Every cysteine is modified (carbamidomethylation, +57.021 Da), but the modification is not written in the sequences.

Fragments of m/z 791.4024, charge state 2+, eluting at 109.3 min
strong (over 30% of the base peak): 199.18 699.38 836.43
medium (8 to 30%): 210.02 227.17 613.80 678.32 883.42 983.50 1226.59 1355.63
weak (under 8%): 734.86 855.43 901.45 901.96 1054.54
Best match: LIEGDAFHPAENIR
Estimated probability: 99%
Elemental formula: C70H108N20O22
Calculated mass: 1580.7947 Da
Intensity explained: 91%
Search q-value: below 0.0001
From protein: Gluconokinase (gnuK, Q88HE4)
Location: 33-46
Protein's organism: Pseudomonas putida
Measured neutral mass: 1580.790 Da
Assignments: [(699.38, "y6"), (199.18, "a2"), (836.43, "y7"), (678.32, "y12++"), (1355.63, "y12"), (883.42, "b8"), (983.50, "y8"), (227.17, "b2"), (613.80, "y11++"), (1226.59, "y11"), (1054.54, "y9"), (855.43, "a8"), (734.86, "y13++")]

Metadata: Origin (species): Pseudomonas putida KT2440. Sample details: strain: PaW85 (KT2440 isogenic); material: whole cells; genotype: rluA deletion; medium: M9 glucose + casamino acids; time: mid-log phase. For digestion, trypsin was used. Recorded on LTQ Orbitrap XL.